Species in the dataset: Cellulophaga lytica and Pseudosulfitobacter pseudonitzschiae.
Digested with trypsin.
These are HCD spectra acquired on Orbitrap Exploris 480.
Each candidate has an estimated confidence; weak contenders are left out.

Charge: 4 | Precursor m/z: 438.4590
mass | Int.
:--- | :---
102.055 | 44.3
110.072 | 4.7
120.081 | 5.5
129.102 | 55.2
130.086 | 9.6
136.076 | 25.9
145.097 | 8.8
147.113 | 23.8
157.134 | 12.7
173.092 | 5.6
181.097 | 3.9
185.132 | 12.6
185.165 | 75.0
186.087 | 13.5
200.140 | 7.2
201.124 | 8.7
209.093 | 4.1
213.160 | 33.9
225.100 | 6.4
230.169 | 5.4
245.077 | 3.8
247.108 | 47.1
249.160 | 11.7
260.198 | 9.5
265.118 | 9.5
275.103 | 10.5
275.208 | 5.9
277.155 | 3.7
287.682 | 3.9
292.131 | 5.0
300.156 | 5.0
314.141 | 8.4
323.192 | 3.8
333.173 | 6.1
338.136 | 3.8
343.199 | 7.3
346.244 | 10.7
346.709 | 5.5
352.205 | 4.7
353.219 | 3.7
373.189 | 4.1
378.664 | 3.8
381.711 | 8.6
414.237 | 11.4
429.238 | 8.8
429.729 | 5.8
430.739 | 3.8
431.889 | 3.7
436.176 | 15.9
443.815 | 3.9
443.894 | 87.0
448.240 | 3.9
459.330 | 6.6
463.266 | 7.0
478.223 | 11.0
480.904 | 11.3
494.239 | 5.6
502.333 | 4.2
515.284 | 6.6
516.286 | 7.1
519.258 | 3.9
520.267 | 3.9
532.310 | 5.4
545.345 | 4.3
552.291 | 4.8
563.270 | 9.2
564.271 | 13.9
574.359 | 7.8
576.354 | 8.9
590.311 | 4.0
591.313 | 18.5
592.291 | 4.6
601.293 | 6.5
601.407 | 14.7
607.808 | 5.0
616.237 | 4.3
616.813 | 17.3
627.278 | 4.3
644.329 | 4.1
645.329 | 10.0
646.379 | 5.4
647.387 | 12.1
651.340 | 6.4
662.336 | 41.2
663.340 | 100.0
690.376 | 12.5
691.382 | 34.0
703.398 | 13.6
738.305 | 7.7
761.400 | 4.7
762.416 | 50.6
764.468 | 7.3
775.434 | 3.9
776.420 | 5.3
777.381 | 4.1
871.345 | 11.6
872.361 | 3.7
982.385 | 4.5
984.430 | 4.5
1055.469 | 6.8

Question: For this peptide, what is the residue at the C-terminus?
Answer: K = lysine.

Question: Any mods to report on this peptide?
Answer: None.

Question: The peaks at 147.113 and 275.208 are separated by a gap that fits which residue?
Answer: The two peaks differ by 128.095; this matches lysine (K), residue mass 128.095.

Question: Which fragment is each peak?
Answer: y1 +K (147.113); y2 +K (275.208); y3 +A (346.244); y4 +L (459.330); y4++ (230.169); y5 +D (574.359); y5++ (287.682); y6 +E (703.398); y6++ (352.205); y9++ +RED (552.291); y10++ +E (616.813); y11+++ +P (443.894); y11++++ (333.173); y1-H2O (129.102); y1-NH3 (130.086); y6-H2O++ (343.199); y10-H2O++ (607.808); b2-H2O (275.103); a1 (102.055); a2 (265.118); int. DLA (300.156); int. PERED (627.278); immonium Y (136.076)

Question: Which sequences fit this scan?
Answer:
  EYEPEREDEDLAKK, probability 99%
Looks chimeric with: LVVDKATE (2+), giving b2 (213.160); y4 (448.240); y5 (563.270); y6 (662.336); y7 (761.400)